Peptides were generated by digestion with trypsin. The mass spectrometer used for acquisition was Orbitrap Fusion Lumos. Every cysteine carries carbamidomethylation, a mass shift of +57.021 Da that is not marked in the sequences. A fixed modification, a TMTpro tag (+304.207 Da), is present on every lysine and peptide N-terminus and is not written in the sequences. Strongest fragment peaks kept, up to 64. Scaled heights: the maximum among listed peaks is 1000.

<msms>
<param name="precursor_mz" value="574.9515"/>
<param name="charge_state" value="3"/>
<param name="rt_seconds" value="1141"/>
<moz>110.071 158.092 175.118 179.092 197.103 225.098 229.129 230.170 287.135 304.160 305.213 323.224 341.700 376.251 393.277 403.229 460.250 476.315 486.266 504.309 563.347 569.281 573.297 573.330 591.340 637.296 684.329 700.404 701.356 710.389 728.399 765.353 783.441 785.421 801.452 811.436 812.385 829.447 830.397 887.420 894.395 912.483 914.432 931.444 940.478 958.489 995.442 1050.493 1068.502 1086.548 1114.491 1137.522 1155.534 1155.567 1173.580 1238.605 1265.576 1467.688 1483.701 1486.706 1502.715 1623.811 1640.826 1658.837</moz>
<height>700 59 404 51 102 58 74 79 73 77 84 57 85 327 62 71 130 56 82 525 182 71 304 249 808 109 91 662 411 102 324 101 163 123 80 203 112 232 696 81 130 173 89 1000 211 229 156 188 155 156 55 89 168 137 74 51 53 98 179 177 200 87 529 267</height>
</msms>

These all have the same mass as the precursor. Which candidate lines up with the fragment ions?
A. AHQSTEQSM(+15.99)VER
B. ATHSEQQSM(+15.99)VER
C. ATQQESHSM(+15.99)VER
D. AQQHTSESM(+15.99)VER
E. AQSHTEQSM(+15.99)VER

E; AQSHTEQSM(+15.99)VER.

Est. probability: 0.99
Peak annotations: 110.071 (imm. H), 158.092 (y1-NH3), 175.118 (y1), 197.103 (internal SH-CO), 225.098 (internal SH), 287.135 (y2-NH3), 304.160 (y2), 305.213 (intact tag), 376.251 (b1), 403.229 (y3), 476.315 (a2), 486.266 (y4-CH4SO), 504.309 (b2), 563.347 (a3), 573.297 (y5-CH4SO), 573.330 (b3-H2O), 591.340 (b3), 637.296 (y5), 700.404 (a4), 701.356 (y6-CH4SO), 710.389 (b4-H2O), 728.399 (b4), 765.353 (y6), 801.452 (a5), 811.436 (b5-H2O), 829.447 (b5), 830.397 (y7-CH4SO), 894.395 (y7), 931.444 (y8-CH4SO), 940.478 (b6-H2O), 958.489 (b6), 995.442 (y8), 1068.502 (y9-CH4SO), 1086.548 (b7), 1114.491 (y9-H2O), 1155.534 (y10-CH4SO), 1155.567 (b8-H2O), 1173.580 (b8)